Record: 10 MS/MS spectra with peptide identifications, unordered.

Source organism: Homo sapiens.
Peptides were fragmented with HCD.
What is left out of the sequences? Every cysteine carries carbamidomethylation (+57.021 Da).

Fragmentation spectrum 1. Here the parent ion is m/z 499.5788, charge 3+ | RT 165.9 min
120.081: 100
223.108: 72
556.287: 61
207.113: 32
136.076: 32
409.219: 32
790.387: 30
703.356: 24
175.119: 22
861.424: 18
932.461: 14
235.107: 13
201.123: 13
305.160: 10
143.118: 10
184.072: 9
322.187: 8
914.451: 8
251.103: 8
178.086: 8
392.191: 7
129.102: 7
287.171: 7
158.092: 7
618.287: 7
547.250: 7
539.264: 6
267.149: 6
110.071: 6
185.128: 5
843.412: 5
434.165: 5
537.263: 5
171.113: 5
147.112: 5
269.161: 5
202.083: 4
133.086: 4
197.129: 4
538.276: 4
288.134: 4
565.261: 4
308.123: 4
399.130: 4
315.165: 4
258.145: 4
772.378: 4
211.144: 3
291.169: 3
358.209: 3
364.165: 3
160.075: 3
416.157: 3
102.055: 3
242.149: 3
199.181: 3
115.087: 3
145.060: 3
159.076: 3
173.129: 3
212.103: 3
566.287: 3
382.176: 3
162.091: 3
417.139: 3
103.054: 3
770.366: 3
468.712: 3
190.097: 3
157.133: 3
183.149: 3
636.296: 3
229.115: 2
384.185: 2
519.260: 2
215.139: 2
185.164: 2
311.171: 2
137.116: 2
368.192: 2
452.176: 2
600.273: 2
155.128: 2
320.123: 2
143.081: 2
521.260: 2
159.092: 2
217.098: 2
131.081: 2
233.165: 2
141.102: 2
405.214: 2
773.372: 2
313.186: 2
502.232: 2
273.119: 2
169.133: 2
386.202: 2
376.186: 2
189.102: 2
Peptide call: SYGSGLAASFFSFR [confident]
Theoretical neutral mass: 1495.7096 Da
Precursor mass error: +3.3 ppm
Observed mass: 1495.715 Da
Peaks accounted for:
115.087 int AA-CO
120.081 imm. F
131.081 int AS-CO
136.076 imm. Y
143.081 int AA
143.118 int GL-CO
145.060 int GS
157.133 int LA-CO
158.092 y1-NH3
159.076 int AS
171.113 int GL
175.119 y1
184.072 int GSG-H2O
185.128 int LA
202.083 int GSG
207.113 int SF-CO
217.098 int SF-H2O
223.108 a2
235.107 int SF
242.149 int GLA
251.103 b2
258.145 int SGL
305.160 y2-NH3
308.123 b3
313.186 int GLAA
315.165 int GSGL
322.187 y2
364.165 int SFF-H2O
382.176 int SFF
392.191 y3-NH3
409.219 y3
434.165 b5-H2O
452.176 b5
537.263 a6
538.276 y4-H2O
539.264 y4-NH3
547.250 b6-H2O
556.287 y4
565.261 b6
618.287 b7-H2O
636.296 b7
703.356 y5
772.378 y6-H2O
790.387 y6
843.412 y7-H2O
861.424 y7
914.451 y8-H2O
932.461 y8

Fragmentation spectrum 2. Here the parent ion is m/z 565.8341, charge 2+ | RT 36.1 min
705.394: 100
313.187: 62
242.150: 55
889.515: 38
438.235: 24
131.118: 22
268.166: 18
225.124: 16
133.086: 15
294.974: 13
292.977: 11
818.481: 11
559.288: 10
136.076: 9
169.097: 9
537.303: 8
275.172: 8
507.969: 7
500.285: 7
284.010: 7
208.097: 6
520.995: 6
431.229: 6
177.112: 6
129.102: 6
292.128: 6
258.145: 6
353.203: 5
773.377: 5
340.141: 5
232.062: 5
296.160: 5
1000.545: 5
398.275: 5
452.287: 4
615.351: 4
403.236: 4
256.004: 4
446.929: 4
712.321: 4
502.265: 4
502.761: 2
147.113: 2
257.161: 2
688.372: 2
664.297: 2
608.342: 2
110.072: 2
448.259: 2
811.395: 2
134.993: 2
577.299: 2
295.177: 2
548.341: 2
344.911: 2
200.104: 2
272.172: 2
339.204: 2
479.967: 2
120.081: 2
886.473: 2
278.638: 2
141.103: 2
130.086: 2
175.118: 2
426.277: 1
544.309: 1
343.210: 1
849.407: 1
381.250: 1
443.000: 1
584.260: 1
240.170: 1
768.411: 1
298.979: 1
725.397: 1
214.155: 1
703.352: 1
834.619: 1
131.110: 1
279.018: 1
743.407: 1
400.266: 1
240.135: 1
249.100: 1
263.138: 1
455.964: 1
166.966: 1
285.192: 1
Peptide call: LQAIPAVYQK [confident]
Theoretical neutral mass: 1129.6495 Da
Precursor mass error: +3.6 ppm
Observed mass: 1129.654 Da
Peaks accounted for:
129.102 y1-H2O
130.086 y1-NH3
136.076 imm. Y
141.103 int PA-CO
147.113 y1
169.097 int PA
200.104 int QA
214.155 a2
225.124 b2-NH3
242.150 b2
257.161 y2-H2O
258.145 y2-NH3
263.138 int VY
268.166 int PAV
275.172 y2
285.192 a3
292.128 int YQ
295.177 b3-H2O
296.160 b3-NH3
313.187 b3
353.203 y6^2
381.250 int IPAV
431.229 int PAVY
438.235 y3
537.303 y4
559.288 int PAVYQ
608.342 y5
688.372 y6-NH3
705.394 y6
818.481 y7
889.515 y8
1000.545 y9-NH3

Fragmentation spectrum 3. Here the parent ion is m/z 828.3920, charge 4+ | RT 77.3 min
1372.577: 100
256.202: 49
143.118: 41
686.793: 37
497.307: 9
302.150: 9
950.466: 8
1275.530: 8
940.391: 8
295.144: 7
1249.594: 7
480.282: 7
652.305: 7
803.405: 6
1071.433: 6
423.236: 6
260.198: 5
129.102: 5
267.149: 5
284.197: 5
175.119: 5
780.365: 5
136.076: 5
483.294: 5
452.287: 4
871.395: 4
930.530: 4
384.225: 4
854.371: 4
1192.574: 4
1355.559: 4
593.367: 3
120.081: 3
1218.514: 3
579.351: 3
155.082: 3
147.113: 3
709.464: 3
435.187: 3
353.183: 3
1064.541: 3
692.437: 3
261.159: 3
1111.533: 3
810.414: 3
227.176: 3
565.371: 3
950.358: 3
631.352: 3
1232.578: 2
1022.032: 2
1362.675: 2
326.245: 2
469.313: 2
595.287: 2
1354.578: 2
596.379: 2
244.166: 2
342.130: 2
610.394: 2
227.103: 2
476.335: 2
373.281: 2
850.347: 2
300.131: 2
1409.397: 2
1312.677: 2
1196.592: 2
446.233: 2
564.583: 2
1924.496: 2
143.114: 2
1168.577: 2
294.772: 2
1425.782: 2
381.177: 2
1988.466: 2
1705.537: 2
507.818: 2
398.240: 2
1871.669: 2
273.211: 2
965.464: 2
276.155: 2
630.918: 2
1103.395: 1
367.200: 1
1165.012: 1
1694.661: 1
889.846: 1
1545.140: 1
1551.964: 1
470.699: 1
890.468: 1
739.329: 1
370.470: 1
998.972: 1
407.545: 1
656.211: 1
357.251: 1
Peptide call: TGEKGFGYKGSCFHRIIPGFMCQGGDFTR [fairly confident]
Theoretical neutral mass: 3309.5270 Da
Precursor mass error: +3.6 ppm
Observed mass: 3309.539 Da
Peaks accounted for:
120.081 imm. F
136.076 imm. Y
155.082 int PG
175.119 y1
227.176 int II
302.150 int PGF
423.236 y3
470.699 y8^2
595.287 y5
652.305 y6
686.793 y12^2
780.365 y7
940.391 y8
950.466 b9-H2O
1071.433 y9
1218.514 y10
1275.530 y11
1354.578 y12-H2O
1355.559 y12-NH3
1372.577 y12

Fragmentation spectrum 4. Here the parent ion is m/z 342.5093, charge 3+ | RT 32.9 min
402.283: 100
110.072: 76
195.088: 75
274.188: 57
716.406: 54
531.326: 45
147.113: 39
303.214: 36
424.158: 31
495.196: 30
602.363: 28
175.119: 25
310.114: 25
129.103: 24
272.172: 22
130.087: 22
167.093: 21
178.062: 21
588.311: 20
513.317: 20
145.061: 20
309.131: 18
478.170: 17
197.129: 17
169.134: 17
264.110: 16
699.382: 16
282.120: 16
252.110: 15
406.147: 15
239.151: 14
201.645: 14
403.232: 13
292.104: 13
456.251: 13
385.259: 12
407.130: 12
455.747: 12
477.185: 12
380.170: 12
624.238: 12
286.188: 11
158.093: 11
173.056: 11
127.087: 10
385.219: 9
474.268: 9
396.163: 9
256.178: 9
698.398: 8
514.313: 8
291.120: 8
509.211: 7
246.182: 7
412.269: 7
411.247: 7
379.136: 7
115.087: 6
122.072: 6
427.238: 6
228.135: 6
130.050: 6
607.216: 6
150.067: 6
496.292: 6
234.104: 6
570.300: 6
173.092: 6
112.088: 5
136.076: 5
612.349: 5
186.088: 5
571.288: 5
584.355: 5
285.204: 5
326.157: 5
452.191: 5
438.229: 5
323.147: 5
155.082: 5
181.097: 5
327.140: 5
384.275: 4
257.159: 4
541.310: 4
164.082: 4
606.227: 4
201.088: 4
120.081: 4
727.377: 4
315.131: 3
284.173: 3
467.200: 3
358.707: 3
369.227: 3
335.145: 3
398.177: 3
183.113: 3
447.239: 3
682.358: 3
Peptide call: N(+0.98)GHNAEVRK [confident]
Theoretical neutral mass: 1024.5050 Da
Precursor mass error: +1.0 ppm
Observed mass: 1024.506 Da
Peaks accounted for:
110.072 imm. H
112.088 imm. R-NH3
129.103 y1-H2O
130.087 y1-NH3
145.061 a2
147.113 y1
158.093 int NA-CO
167.093 int GH-CO
173.056 b2
173.092 int AE-CO
186.088 int NA
195.088 int GH
201.088 int AE
201.645 y3^2
252.110 int HN
256.178 int VR
257.159 y4-H2O^2
282.120 a3
285.204 y2-H2O
286.188 y2-NH3
292.104 b3-H2O
303.214 y2
309.131 int GHN
310.114 b3
315.131 int NAE
323.147 int HNA
358.707 y6^2
380.170 int GHNA
384.275 y3-H2O
385.219 int EVR
385.259 y3-NH3
396.163 a4
402.283 y3
406.147 b4-H2O
407.130 b4-NH3
424.158 b4
427.238 y7^2
447.239 y8-NH3^2
452.191 int HNAE
455.747 y8^2
456.251 y8^2 13C
467.200 a5
477.185 b5-H2O
478.170 b5-NH3
495.196 b5
513.317 y4-H2O
531.326 y4
584.355 y5-H2O
602.363 y5
606.227 b6-H2O
607.216 b6-NH3
624.238 b6
698.398 y6-H2O
699.382 y6-NH3
716.406 y6

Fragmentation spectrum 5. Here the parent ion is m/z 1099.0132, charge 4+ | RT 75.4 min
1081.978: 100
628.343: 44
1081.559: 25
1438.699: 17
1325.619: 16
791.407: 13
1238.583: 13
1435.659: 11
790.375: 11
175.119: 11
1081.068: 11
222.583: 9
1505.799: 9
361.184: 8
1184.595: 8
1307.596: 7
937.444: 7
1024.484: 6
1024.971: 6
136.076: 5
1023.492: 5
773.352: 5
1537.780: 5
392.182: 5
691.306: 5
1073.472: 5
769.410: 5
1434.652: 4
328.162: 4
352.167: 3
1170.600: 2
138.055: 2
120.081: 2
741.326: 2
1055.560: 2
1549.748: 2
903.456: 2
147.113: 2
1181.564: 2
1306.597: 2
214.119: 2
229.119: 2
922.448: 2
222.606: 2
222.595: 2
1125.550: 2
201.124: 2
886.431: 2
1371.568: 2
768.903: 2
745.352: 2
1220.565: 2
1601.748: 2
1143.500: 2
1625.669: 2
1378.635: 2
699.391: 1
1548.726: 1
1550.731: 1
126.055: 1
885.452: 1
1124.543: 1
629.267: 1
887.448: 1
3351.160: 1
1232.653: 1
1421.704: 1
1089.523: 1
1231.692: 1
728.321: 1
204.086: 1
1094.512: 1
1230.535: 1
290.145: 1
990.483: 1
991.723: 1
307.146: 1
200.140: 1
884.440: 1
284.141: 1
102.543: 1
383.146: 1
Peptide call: (+42.01)-HETTYNSIMKCDIDIRKDLYANNVMSGGTTMYPGIADR [fairly confident]
Theoretical neutral mass: 4392.0283 Da
Precursor mass error: -1.1 ppm
Observed mass: 4392.024 Da
Peaks accounted for:
136.076 imm. Y
175.119 y1
290.145 y2
328.162 int NNV
361.184 y3
392.182 int DLY
628.343 y6
791.407 y7
922.448 y8
1023.492 y9
1094.512 parent-H2O^4
1124.543 y10
1125.550 y10 13C
1181.564 y11
1220.565 y12-H2O
1238.583 y12
1307.596 y13-H2O
1325.619 y13

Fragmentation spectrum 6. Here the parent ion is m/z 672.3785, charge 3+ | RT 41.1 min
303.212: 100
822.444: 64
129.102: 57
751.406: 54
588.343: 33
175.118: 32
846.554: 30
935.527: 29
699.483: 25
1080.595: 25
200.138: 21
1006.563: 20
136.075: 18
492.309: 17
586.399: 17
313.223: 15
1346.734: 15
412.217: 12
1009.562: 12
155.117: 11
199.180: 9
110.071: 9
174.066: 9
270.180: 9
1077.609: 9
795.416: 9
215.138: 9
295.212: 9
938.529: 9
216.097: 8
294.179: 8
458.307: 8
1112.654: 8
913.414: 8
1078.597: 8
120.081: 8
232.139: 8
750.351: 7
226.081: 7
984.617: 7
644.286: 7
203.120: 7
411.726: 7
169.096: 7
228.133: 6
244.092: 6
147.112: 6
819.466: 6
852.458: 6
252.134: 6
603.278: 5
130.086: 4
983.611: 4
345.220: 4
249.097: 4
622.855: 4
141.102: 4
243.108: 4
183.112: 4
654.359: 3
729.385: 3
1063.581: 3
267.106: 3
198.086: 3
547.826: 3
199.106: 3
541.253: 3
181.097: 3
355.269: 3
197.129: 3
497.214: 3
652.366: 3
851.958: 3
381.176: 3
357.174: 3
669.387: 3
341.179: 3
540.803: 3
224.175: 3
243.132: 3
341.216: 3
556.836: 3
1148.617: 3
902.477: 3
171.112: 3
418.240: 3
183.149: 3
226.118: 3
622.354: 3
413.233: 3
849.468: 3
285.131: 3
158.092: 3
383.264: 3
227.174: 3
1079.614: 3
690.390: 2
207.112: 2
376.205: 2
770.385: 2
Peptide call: (+43.01)-RIINEPTAAAIAYGLDKR [fairly confident]
Theoretical neutral mass: 2014.0960 Da
Precursor mass error: +8.8 ppm
Observed mass: 2014.114 Da
Peaks accounted for:
136.075 imm. Y
158.092 y1-NH3
171.112 int GL
175.118 y1
181.097 int PT-H2O
199.106 int PT
199.180 int II-CO
200.138 int IN-CO
216.097 int NE-CO
226.081 int NE-H2O
227.174 int II
228.133 int IN
244.092 int NE
303.212 y2
341.179 int PTAA
341.216 int IIN
357.174 int INE
376.205 y6^2
411.726 y7^2
412.217 int PTAAA
418.240 y3
588.343 y5
729.385 y14-H2O^2
751.406 y6
795.416 y15^2
822.444 y7
851.958 y16^2
852.458 y16^2 13C
935.527 y8
1006.563 y9
1077.609 y10
1346.734 y13

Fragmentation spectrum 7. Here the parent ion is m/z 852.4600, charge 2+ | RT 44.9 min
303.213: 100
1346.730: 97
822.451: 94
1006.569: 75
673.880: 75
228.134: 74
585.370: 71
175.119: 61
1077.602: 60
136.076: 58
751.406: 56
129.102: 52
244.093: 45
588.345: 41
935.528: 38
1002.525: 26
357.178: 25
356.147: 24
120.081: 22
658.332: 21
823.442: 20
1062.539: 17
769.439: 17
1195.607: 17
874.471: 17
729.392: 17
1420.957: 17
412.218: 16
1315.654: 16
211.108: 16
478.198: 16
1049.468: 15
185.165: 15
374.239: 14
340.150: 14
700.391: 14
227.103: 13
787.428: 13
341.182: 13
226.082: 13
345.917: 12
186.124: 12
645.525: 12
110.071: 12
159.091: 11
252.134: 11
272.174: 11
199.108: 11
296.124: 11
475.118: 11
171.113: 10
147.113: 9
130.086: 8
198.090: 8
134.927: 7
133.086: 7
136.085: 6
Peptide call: INEPTAAAIAYGLDKR via the M+1 peak [fairly confident]
Theoretical neutral mass: 1701.9050 Da
Observed mass: 1702.905 Da (M+1 peak)
Peaks accounted for:
136.076 imm. Y
171.113 int GL
175.119 y1
199.108 int PT
211.108 b2-NH3
226.082 int NE-H2O
227.103 int EP
228.134 b2
244.093 int NE
303.213 y2
340.150 b3-NH3
341.182 int PTAA
357.178 b3
412.218 int PTAAA
588.345 y5
673.880 y13^2
729.392 y14-H2O^2
751.406 y6
822.451 y7
935.528 y8
1006.569 y9
1077.602 y10
1346.730 y13

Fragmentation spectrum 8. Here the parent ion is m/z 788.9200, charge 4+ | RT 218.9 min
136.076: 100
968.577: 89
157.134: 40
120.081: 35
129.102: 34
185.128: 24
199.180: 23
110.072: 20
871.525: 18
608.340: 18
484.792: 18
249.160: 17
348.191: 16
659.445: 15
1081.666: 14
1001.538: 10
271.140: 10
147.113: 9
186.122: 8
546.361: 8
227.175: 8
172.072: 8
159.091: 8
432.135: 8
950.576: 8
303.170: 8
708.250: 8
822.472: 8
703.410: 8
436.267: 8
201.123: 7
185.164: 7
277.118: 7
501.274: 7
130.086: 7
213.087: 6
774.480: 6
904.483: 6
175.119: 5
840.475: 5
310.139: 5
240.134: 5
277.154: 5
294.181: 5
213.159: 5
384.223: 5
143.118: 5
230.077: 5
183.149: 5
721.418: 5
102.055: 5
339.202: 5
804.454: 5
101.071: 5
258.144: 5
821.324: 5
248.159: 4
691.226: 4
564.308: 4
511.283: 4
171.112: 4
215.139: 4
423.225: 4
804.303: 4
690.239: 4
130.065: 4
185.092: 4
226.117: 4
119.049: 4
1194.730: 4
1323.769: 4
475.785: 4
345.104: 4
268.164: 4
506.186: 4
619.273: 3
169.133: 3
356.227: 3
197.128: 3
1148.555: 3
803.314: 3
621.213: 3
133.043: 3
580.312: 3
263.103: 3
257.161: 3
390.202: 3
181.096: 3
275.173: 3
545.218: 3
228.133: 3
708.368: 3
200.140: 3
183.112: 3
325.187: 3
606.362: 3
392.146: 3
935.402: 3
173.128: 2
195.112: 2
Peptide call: (+43.01)-YLTTLRALYLSDNDFEILPPDIGKLTK [fairly confident]
Theoretical neutral mass: 3151.6805 Da
Precursor mass error: -9.4 ppm
Observed mass: 3151.651 Da
Peaks accounted for:
102.055 imm. E
120.081 imm. F
129.102 y1-H2O
130.086 y1-NH3
136.076 imm. Y
147.113 y1
248.159 y2
310.139 int PPD
345.104 int DND
348.191 int ALY
390.202 int FEI
392.146 int DFE
423.225 b7-NH3^2
432.135 int SDND
436.267 y8^2
475.785 y9-H2O^2
484.792 y9^2
506.186 int NDFE
546.361 y5
608.340 int PPDIGK
659.445 y6
871.525 y8
950.576 y9-H2O
968.577 y9
1081.666 y10

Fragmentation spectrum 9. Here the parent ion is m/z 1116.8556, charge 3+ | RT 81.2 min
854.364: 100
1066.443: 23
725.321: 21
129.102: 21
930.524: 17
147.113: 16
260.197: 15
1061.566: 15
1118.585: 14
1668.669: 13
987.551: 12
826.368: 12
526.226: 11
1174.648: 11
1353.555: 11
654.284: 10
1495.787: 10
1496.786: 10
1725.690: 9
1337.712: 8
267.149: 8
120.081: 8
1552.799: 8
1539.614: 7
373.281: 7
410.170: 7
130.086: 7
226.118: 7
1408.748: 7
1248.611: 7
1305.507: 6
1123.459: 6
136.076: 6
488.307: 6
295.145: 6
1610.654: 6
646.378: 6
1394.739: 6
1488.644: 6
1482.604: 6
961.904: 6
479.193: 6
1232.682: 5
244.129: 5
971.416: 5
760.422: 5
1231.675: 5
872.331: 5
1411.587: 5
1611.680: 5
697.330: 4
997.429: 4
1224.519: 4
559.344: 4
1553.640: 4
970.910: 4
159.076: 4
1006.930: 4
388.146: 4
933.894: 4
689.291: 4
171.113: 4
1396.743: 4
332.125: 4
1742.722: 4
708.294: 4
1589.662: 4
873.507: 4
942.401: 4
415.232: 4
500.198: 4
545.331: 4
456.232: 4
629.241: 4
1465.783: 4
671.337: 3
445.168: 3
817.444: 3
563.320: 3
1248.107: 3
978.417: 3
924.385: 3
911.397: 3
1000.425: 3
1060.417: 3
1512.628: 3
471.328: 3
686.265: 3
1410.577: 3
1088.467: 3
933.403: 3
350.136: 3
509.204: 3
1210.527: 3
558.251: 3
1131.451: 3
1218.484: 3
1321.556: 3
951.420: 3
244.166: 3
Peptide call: (-17.03)-QREEQAEPDGTEEADKSAYLMGLNSADLLKG [confident]
Theoretical neutral mass: 3347.5463 Da
Precursor mass error: -0.4 ppm
Observed mass: 3347.545 Da
Peaks accounted for:
136.076 imm. Y
159.076 int GT
171.113 int GL
244.129 int DK
388.146 int NSAD
500.198 int PDGTE
509.204 b4-NH3
526.226 b4
545.331 y5
629.241 int PDGTEE
654.284 b5
697.330 a6
708.294 b6-NH3
725.321 b6
817.444 y8
826.368 a7
854.364 b7
930.524 y9
933.403 b8-H2O
933.894 b17-NH3^2
942.401 b17^2
951.420 b8
987.551 y10
1066.443 b9
1118.585 y11
1123.459 b10
1224.519 b11
1231.675 y12
1232.682 y12 13C
1248.107 y24^2
1248.611 y24^2 13C
1353.555 b12
1394.739 y13
1465.783 y14
1482.604 b13
1552.799 y15
1553.640 b14
1668.669 b15

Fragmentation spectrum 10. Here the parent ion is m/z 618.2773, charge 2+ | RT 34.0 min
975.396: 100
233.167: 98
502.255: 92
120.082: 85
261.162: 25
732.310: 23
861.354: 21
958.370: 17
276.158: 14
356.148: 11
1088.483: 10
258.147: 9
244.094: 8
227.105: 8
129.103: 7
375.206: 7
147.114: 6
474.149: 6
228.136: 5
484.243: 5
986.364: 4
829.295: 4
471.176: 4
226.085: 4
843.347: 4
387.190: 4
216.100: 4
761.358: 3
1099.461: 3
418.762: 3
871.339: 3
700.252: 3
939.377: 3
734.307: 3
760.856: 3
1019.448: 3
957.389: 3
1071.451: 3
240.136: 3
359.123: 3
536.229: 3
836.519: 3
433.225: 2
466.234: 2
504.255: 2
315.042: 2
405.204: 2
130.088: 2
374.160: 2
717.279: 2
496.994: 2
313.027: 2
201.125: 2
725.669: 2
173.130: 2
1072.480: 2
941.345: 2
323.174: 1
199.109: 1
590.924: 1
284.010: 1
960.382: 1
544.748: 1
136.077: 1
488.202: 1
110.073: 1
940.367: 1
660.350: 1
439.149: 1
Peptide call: FLNEDDPEEK [confident]
Theoretical neutral mass: 1234.5354 Da
Precursor mass error: +3.8 ppm
Observed mass: 1234.540 Da
Peaks accounted for:
120.082 imm. F
129.103 y1-H2O
130.088 y1-NH3
147.114 y1
199.109 int PE-CO
216.100 int NE-CO
226.085 int NE-H2O
227.105 int PE
228.136 int LN
233.167 a2
244.094 int NE
258.147 y2-H2O
261.162 b2
276.158 y2
356.148 int PEE
359.123 int NED
375.206 b3
387.190 y3-H2O
405.204 y3
471.176 int DPEE
474.149 int NEDD
484.243 y4-H2O
488.202 y8^2
502.255 y4
536.229 y9-NH3^2
544.748 y9^2
717.279 b6-NH3
732.310 y6
734.307 b6
843.347 y7-H2O
861.354 y7
957.389 y8-H2O
958.370 y8-NH3
975.396 y8
1071.451 y9-NH3
1088.483 y9